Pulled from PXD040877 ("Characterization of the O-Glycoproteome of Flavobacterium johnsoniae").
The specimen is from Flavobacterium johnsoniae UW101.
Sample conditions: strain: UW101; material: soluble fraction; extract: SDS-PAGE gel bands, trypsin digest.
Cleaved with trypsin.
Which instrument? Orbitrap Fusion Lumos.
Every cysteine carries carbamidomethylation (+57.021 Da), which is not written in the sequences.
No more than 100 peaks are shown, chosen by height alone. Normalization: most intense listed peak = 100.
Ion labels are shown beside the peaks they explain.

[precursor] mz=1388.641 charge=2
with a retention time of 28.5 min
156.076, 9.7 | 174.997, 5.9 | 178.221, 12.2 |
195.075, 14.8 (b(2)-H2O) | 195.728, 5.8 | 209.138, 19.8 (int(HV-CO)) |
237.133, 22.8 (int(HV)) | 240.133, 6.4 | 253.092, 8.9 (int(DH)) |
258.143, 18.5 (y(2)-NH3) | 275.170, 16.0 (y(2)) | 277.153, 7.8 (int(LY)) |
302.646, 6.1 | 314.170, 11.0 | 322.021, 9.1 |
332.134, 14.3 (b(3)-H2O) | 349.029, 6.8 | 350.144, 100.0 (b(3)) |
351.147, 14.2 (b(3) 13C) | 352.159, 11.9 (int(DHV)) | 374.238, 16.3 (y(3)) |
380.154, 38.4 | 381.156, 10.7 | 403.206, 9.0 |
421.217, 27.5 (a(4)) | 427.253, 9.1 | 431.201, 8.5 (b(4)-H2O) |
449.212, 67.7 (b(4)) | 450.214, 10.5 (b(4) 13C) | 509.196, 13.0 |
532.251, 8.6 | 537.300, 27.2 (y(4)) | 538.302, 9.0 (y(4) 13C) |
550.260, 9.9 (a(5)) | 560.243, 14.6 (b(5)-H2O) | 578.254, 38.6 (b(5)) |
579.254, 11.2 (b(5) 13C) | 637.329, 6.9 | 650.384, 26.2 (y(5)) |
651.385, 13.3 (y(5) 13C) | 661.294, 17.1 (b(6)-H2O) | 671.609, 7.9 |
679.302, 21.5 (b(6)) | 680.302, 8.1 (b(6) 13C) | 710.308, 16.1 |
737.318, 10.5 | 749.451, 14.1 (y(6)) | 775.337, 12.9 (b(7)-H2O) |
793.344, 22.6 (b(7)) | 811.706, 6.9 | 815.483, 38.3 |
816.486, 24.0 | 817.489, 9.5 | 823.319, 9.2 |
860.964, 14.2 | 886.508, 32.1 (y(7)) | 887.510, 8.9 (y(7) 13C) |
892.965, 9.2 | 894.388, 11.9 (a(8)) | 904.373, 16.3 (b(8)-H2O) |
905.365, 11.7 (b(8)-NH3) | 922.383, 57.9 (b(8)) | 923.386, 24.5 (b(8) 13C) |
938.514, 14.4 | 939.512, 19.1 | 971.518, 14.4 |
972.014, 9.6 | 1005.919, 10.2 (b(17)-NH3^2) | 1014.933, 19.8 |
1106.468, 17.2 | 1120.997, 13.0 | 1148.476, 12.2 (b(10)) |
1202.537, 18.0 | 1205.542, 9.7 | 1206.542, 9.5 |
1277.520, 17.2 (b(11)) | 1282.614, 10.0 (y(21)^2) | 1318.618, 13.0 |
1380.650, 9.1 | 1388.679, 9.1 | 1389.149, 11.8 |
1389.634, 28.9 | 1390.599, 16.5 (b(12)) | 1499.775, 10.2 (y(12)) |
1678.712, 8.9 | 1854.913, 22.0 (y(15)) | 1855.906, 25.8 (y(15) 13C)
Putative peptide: PDHVETNEPEEIQEQDHVLYVQK
Confidence: good
Modifications: none
Molecular formula: C120H182N32O44
Calculated monoisotopic mass: 2775.2988 Da
Cleavages seen: 16 of 22
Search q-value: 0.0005
Measured neutral mass: 2775.267 Da
Order taken from the database: P1-D2, P9-E10, Q13-D16, Q22-K23